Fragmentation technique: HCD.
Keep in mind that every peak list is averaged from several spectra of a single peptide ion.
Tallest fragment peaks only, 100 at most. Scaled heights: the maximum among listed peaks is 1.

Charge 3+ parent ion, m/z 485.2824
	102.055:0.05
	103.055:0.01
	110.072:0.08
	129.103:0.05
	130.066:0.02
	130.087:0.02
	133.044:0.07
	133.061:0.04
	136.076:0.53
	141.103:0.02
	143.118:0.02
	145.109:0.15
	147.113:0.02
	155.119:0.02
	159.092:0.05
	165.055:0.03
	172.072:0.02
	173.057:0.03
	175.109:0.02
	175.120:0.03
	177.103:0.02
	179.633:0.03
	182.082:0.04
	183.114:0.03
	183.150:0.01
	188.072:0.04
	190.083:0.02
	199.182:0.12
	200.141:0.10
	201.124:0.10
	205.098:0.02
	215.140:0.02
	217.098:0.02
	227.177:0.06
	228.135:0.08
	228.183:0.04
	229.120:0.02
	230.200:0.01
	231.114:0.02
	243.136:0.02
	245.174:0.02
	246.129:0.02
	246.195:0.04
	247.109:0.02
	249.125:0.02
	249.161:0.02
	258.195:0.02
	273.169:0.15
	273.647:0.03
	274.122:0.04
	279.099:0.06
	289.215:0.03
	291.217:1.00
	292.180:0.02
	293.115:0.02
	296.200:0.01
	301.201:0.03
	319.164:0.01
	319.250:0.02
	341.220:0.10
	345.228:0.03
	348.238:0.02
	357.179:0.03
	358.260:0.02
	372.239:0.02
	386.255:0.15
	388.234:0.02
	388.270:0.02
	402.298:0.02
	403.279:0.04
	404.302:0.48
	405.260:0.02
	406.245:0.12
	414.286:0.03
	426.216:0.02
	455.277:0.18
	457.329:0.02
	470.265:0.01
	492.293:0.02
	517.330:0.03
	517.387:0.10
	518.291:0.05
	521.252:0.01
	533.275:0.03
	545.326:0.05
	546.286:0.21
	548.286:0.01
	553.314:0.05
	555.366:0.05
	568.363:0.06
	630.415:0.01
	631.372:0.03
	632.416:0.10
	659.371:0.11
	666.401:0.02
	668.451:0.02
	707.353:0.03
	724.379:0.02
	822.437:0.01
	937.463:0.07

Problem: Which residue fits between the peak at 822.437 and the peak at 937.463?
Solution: Taking the difference yields 115.026, in agreement with aspartate (D), residue mass 115.027.

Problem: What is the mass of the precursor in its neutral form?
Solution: From (m/z − 1.00728) × 3 we get 1452.825 Da.

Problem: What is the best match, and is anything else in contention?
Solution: (itraq4)-QIC(cam)LYDIIK(itraq4)
Confidence: 0.99

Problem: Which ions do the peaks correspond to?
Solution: 133.044 [imm(C(cam))]; 136.076 [imm(Y)]; 145.109 [intact tag]; 199.182 [internal II-CO]; 201.124 [internal DI-CO]; 227.177 [internal II]; 229.120 [internal DI]; 245.174 [a1+]; 246.129 [internal IC(cam)-CO]; 273.169 [b1+]; 274.122 [internal IC(cam)]; 279.099 [internal YD]; 291.217 [y1+]; 358.260 [a2+]; 386.255 [b2+]; 404.302 [y2+]; 517.387 [y3+]; 518.291 [a3+]; 546.286 [b3+]; 631.372 [a4+]; 632.416 [y4+]; 659.371 [b4+]; 822.437 [b5+]; 937.463 [b6+]

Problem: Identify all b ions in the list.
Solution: b1, b2, b3, b4, b5 and b6.

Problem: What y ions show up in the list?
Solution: y1, y2, y3 and y4.

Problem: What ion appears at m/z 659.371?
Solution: Assignment for m/z 659.371: b4+, i.e. the first 4 residues (QICL), charge 1+.